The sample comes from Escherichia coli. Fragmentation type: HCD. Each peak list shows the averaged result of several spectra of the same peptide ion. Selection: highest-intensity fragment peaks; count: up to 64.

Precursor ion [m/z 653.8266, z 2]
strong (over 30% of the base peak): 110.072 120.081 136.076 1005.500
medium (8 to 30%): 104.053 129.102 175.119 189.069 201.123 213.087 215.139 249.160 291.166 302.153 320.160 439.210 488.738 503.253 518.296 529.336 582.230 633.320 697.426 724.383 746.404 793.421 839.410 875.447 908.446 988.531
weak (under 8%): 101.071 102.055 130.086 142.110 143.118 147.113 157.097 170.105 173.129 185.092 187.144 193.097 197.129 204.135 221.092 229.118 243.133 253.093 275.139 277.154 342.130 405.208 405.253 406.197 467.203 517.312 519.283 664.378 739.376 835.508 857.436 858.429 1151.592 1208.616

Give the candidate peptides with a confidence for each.
MGLPDEFTLQR [near certain, 99%]

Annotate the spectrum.
101.07: imm. Q, 102.06: imm. E, 104.05: imm. M, 120.08: imm. F, 175.12: y1, 189.07: b2, 302.15: b3, 342.13: internal PDE, 503.25: y8 2+, 517.31: y4, 664.38: y5, 793.42: y6, 908.45: y7, 1005.50: y8

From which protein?
p-aminobenzoyl-glutamate hydrolase subunit A (abgA, P77357), residues 63 to 73.

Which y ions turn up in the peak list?
y1, y4, y5, y6, y7 and y8.

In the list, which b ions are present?
b2 and b3.

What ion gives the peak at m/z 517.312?
The ion y4 accounts for m/z 517.312: the last 4 residues (TLQR), charge 1+.